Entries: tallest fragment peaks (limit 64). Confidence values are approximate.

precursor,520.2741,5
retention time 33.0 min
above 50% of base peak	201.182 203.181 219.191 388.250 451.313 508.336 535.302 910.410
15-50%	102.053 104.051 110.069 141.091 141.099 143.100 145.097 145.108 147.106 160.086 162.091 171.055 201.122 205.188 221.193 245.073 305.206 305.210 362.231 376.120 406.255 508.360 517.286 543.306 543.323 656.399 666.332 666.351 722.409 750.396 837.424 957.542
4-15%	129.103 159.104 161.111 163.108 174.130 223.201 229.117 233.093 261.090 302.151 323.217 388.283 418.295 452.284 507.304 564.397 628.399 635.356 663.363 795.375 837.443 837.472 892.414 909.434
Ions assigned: 451.313 y1 | 508.336 y2 | 837.472 y5 | 722.409 y8++ | 406.255 b1 | 535.302 b2 | 666.351 b3 | 795.375 b4 | 910.410 b5 | 517.286 b2-H2O | 892.414 b5-H2O | 507.304 a2 | 102.053 imm. E | 104.051 imm. M | 305.210 intact tag
Candidate sequences: {"[+304.2054]-TEMEDLMSSK[+304.2054]DDVGK[+304.2054]": "secure"}
Elemental formula: C88[13C]21H185N26[15N]3O38S2
Mass error: -5.8 ppm
Matched intensity: 32%
Cleavages seen: 9 of 14
Source protein: Myosin-9 (Myh9, Q8VDD5)
Position in protein: 1504-1518
Stretches of unproven order: L6-M7, S8-K10, D11-V13

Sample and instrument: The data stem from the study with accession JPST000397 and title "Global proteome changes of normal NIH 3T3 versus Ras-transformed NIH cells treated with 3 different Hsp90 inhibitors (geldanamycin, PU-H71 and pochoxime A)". Sampled organism(s): Mus musculus. Sample conditions: material: cultured fibroblast cells; time: 24 h treatment; medium: DMEM with 10% fetal bovine serum; mixed in run: normal NIH-3T3 and Ras-transformed NIH-3T3 cells treated with vehicle (DMSO), geldanamycin, PU-H71 or pochoxime A. Digestion protease: trypsin. Instrument | TripleTOF 5600.